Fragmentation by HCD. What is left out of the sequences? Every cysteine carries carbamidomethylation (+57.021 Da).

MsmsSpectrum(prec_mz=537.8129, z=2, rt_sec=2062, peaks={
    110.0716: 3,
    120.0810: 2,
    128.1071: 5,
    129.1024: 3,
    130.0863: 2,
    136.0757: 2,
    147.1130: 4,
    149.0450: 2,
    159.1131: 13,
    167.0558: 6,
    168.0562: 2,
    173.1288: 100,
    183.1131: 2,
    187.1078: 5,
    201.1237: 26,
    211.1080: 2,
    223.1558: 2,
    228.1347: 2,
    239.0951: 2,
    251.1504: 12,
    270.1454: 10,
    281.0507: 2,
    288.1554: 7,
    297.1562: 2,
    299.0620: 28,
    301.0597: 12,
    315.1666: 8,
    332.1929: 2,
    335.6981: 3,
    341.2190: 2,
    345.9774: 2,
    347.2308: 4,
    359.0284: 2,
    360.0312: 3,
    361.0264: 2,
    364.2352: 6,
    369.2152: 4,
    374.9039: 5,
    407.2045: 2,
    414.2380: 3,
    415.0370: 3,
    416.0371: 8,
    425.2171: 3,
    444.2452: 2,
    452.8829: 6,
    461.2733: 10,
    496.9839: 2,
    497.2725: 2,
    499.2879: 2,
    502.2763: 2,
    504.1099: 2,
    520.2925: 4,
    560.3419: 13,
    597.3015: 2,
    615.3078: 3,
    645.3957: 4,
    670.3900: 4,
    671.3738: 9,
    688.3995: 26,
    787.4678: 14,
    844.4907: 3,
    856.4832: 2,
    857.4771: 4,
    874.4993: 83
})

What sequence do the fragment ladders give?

In neutral form, the 2+ precursor at m/z 537.8129 has a mass of 1073.611 Da.

Series: y; read from: C-terminus; start: water plus a proton (19.018):
y1 147.1130: +128.0952 = K
y3 347.2308: +200.1178 = a gap that could be L/I + S, or T + V
y4 461.2733: +114.0425 = N
y5 560.3419: +99.0686 = V
y6 688.3995: +128.0576 = Q
y7 787.4678: +99.0683 = V
y8 874.4993: +87.0315 = S
The whole peptide (MH+) lies 200.12 above the last y ion, matching a gap that could be L/I + S, or T + V

b ladder from the N-terminus, baseline proton = 1.007:
b2 201.1237: +200.1164 = a gap that could be L/I + S, or T + V
b3 288.1554: +87.0317 = S

Partial sequence: [gap 200.1164]SVQVN[gap 200.1178]K.

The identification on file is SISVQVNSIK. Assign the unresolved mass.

The gap of 200.1164 is SI, calculated 200.116.
The gap of 200.1178 is SI, calculated 200.116.
Whole peptide: calculated 1073.608 Da, measured 1073.611.

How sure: 0.99
What each peak is: {"y1-H2O": 129.1024, "y1-NH3": 130.0863, "y1": 147.1130, "int SV-CO": 159.1131, "a2": 173.1288, "b2-H2O": 183.1131, "int SV": 187.1078, "b2": 201.1237, "int VQ": 228.1347, "b3-H2O": 270.1454, "b3": 288.1554, "int SVQ-H2O": 297.1562, "int SVQ": 315.1666, "y6-H2O++": 335.6981, "y3": 347.2308, "b4-H2O": 369.2152, "int SVQV": 414.2380, "y4-NH3": 444.2452, "y4": 461.2733, "b5-H2O": 497.2725, "y5": 560.3419, "y6-H2O": 670.3900, "y6-NH3": 671.3738, "y6": 688.3995, "y7": 787.4678, "y8-H2O": 856.4832, "y8-NH3": 857.4771, "y8": 874.4993}